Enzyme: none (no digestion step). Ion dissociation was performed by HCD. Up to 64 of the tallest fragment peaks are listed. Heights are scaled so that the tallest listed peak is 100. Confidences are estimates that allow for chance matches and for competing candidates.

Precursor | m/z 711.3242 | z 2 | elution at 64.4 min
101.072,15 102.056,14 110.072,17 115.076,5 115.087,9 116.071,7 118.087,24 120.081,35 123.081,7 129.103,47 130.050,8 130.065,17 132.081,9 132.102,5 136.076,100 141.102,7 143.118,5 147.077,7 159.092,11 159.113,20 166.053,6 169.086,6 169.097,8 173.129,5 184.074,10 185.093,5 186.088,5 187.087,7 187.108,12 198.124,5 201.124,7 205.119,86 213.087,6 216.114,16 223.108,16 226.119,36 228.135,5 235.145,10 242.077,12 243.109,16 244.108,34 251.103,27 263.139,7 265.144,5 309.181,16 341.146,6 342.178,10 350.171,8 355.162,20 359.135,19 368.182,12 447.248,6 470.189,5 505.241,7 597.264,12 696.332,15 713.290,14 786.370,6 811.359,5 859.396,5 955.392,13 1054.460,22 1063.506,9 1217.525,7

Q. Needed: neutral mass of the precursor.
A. Evaluating 2 × (m/z − 1.00728) gives 1420.634 Da.

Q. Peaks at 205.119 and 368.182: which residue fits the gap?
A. With a residue mass of 163.063, tyrosine (Y) matches the gap of 163.063.

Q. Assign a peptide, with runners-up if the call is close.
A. GWDPQEGGQVYSV
Chance of being right: 0.99

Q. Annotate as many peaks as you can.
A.
101.07: immonium Q
102.06: immonium E
118.09: y1
136.08: immonium Y
159.09: immonium W
185.09: internal DP-CO
186.09: internal GQ
187.11: y2-H2O
198.12: internal PQ-CO
205.12: y2
213.09: internal DP
216.11: a2
223.11: internal YS-CO
226.12: internal PQ
228.14: internal QV
235.15: internal VY-CO
243.11: internal GGQ
244.11: b2
251.10: internal YS
263.14: internal VY
341.15: internal DPQ
342.18: internal GGQV
350.17: y3-H2O
355.16: internal PQE
359.14: b3
368.18: y3
470.19: internal DPQE
597.26: internal PQEGGQ
713.29: b6
955.39: b9
1054.46: b10
1063.51: y10
1217.53: b11

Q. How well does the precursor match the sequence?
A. Error in ppm: +5.6 (calculated m/z 711.3202).